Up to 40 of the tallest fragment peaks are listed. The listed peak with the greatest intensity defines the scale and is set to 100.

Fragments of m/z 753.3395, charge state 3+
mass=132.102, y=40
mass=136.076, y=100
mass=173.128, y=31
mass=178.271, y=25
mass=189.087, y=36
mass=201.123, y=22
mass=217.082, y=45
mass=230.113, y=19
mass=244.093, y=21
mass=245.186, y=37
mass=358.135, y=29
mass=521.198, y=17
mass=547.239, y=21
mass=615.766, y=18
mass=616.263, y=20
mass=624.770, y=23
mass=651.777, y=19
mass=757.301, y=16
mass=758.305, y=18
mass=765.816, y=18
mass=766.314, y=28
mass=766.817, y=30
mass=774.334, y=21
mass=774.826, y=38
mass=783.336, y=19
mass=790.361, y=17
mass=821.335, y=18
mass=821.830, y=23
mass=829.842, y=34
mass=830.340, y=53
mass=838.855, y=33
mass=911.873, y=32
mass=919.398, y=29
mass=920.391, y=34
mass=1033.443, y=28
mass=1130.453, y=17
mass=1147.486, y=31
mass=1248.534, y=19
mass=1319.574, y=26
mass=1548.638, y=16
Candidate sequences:
1) SETQTKDENNTANDQYSSIL, near certain
PTMs: none
Elemental formula: C91H144N26O41
Theoretical neutral mass: 2256.9982 Da
Bonds covered: 13 of 19
From protein: Condensin complex subunit 3 (YCG1, Q06680)
Organism: Saccharomyces cerevisiae
Measured neutral mass: 2256.997 Da
Residues the ladder does not order: S1-E2, T3-T5, K6-D7, N13-D14
Labelled peaks:
m/z 136.08: imm Y
m/z 830.34: b15-NH3++
m/z 217.08: b2
m/z 132.10: y1
m/z 774.83: b14++
m/z 245.19: y2
m/z 189.09: a2
m/z 829.84: b15-H2O++
m/z 920.39: b16++
m/z 838.86: b15++
m/z 911.87: b16-NH3++
m/z 1147.49: b10
m/z 173.13: int(SI-CO)
m/z 766.82: b14-NH3++ 13C
m/z 919.40: b8
m/z 358.14: int(ENN)
m/z 766.31: b14-NH3++
m/z 1033.44: b9
m/z 1319.57: b12
m/z 624.77: b11++
m/z 201.12: int(SI)
m/z 547.24: b5
m/z 244.09: int(EN)
m/z 616.26: b11-NH3++
m/z 1248.53: b11
m/z 651.78: b12-NH3++
m/z 230.11: int(TQ)
m/z 615.77: b11-H2O++
m/z 765.82: b14-H2O++
m/z 790.36: b7
m/z 1130.45: b10-NH3
m/z 521.20: int(NDQY)
m/z 1548.64: b14

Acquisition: In terms of species, the sample is from Saccharomyces cerevisiae. Purified proteins crosslinked with BS3 (or EDC/NHS), resolved by SDS-PAGE, bands reduced, alkylated, digested with GluC plus trypsin or trypsin only; EASY-Spray 50 cm C18 nanoLC, Orbitrap Fusion Lumos, high/high MS and MS2 in Orbitrap. The sample: material: recombinant Sgo1 (350-590) with Ycg1 (6-932, delta 499-555)-Brn1 (384-529); treatment: BS3 crosslinking; extract: gel band, trypsin digest. Cleaved with trypsin. Analysis was carried out on Orbitrap Fusion Lumos.